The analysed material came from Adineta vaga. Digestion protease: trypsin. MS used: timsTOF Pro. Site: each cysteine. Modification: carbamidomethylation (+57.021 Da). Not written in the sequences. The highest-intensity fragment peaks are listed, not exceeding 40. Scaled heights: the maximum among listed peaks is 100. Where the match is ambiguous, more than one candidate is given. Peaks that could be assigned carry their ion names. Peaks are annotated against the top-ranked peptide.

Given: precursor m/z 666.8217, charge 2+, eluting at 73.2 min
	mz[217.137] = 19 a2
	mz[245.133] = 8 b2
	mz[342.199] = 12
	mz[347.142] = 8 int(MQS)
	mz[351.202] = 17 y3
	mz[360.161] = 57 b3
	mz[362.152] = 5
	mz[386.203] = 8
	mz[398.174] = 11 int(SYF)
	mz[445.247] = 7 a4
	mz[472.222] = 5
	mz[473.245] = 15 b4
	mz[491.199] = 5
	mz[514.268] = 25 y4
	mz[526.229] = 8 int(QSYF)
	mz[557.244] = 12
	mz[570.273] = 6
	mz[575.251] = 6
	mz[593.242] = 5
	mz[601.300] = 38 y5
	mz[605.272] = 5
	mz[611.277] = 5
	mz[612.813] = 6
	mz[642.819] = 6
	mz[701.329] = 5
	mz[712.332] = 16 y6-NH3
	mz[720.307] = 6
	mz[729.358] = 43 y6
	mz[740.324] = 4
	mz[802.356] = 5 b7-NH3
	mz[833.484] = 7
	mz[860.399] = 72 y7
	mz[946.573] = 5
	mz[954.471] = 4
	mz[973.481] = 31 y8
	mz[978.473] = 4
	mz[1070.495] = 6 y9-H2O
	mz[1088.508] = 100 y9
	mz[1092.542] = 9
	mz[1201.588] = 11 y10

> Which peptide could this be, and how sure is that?
MIDIMQSYFGK (prob. 99%)